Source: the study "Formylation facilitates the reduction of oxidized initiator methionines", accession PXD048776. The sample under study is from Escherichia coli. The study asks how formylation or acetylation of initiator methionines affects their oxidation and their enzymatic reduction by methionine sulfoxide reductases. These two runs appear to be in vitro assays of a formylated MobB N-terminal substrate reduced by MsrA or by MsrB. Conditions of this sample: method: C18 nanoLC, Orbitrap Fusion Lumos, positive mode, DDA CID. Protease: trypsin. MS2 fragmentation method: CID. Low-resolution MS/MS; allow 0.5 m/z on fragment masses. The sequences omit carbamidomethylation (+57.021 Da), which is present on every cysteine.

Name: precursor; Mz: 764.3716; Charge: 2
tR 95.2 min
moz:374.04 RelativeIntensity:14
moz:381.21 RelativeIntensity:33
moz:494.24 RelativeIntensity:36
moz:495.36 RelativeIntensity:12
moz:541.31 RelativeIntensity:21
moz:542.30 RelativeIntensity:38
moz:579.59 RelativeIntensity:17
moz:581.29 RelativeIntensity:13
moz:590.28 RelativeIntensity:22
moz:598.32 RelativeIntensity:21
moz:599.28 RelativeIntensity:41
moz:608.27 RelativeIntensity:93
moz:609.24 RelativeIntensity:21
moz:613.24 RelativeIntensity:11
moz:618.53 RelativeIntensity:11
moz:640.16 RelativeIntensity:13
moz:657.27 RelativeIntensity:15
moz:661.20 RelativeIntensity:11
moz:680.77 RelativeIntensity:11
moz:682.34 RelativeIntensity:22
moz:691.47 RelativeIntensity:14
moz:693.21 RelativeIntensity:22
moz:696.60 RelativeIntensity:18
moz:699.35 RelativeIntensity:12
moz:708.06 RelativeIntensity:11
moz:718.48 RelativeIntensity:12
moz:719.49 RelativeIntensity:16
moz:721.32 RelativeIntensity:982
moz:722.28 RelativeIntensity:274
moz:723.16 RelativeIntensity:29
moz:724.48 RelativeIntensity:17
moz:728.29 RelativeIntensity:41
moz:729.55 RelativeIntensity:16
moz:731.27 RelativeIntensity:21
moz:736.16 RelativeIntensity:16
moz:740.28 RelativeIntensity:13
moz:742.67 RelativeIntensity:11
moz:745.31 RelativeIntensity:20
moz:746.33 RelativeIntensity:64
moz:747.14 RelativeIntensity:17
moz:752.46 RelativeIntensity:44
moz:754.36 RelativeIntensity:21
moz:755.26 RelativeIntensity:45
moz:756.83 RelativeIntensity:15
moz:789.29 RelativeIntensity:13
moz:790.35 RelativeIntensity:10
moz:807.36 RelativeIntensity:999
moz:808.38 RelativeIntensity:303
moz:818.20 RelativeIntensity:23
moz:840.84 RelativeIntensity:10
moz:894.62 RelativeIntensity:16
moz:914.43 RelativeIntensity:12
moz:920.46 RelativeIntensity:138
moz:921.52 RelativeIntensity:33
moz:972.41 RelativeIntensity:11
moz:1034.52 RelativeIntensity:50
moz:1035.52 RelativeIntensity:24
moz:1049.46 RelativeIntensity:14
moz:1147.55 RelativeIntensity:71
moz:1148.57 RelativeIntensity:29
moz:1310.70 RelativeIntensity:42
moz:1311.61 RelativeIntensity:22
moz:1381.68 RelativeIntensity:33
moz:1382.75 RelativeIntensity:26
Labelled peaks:
y3+: 381.21
y4+: 494.24
y7+: 807.36
y8+: 920.46
b5+: 608.27
b6+: 721.32
b9+: 1034.52
b10+: 1147.55
b11+: 1310.70
b12+: 1381.68
b5-H2O+: 590.28
parent-H2O++: 755.26
y4+ 13C: 495.36
b5+ 13C: 609.24
b6+ 13C: 722.28
y7+ 13C: 808.38
y8+ 13C: 921.52
b9+ 13C: 1035.52
b10+ 13C: 1148.57
b11+ 13C: 1311.61
b12+ 13C: 1382.75
Peptide: YAPFEIPSEIYAQ
Confidence in the match: 99%
Formula: C73H102N14O22; Error: -0.4 ppm; Cleavages seen: 6 of 12; Protein match: Transketolase 1 (tktA, P27302); Residues: 281-293; Observed mass: 1526.729 Da; Specificity: one end was not made by the enzyme